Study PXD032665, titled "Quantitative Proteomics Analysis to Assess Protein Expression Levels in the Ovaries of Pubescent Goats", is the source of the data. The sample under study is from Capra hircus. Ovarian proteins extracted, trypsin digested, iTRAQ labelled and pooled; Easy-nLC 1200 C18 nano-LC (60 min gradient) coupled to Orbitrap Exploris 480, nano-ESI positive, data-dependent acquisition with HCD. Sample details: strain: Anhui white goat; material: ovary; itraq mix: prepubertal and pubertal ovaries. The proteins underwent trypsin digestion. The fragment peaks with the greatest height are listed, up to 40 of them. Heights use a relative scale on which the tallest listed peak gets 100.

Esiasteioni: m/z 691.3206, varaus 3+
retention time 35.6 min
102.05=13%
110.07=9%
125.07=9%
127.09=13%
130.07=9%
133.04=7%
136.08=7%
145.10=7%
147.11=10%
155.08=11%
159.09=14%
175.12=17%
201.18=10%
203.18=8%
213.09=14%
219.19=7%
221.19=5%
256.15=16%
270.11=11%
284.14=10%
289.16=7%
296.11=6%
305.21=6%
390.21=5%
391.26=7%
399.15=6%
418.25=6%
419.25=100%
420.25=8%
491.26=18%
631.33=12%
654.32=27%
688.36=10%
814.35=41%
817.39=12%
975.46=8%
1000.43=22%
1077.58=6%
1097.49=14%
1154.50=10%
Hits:
  (+304.21)-NPDGETGPWC(+57.02)YTTNR - firm
Calculated mass: 2070.9372 Da
Error: +1.3 ppm
Share of listed intensity explained: 81%
Cleavages seen: 13 of 14
Species: Capra hircus
Identified fragments:
102.05 → immonium E
127.09 → GP-CO internal
133.04 → immonium C(cam)
136.08 → immonium Y
155.08 → GP internal
159.09 → immonium W
175.12 → y1
213.09 → PD internal
256.15 → PW-CO internal
270.11 → PDG internal
284.14 → PW internal
289.16 → y2
305.21 → whole tag
390.21 → y3
391.26 → a1
399.15 → PDGE internal
419.25 → b1
491.26 → y4
631.33 → b3
654.32 → y5
688.36 → b4
814.35 → y6
817.39 → b5
975.46 → b7
1000.43 → y7
1097.49 → y8
1154.50 → y9